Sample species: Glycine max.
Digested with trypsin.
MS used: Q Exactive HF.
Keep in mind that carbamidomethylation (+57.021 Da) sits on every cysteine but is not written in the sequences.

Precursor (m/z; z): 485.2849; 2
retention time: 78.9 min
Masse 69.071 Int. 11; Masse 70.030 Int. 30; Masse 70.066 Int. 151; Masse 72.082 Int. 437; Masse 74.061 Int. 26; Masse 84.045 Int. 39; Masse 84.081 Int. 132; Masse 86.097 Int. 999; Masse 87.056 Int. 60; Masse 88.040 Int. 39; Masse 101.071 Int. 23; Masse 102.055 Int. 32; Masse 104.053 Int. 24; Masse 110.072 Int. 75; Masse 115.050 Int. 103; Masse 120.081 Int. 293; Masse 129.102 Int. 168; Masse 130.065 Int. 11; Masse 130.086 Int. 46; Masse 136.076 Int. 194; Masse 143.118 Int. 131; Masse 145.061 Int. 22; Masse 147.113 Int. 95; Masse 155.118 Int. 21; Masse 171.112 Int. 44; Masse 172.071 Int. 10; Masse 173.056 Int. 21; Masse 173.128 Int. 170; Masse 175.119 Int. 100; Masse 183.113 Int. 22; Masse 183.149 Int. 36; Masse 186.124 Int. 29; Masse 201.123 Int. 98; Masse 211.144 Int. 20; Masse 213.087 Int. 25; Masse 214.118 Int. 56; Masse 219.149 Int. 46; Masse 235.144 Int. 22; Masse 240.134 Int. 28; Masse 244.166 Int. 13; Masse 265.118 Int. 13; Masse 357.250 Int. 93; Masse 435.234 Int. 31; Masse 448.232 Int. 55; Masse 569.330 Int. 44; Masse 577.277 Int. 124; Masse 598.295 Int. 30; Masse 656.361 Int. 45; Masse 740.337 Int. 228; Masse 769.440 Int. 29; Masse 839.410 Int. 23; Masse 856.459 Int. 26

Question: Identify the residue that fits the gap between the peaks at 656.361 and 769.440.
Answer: The two peaks differ by 113.079; this matches leucine or isoleucine (L/I), residue mass 113.084.

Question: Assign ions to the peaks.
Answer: 70.066 is P immonium, 84.081 is K-NH3 immonium, 86.097 is L/I immonium, 88.040 is D immonium, 129.102 is y1-H2O, 130.086 is y1-NH3, 147.113 is y1, 173.128 is a2, 183.113 is b2-H2O, 201.123 is b2, 357.250 is y3, 569.330 is y5, 656.361 is y6, 769.440 is y7

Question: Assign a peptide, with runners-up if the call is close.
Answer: LSLSPDPIK (confidence 99%)

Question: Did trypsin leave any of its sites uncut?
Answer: None.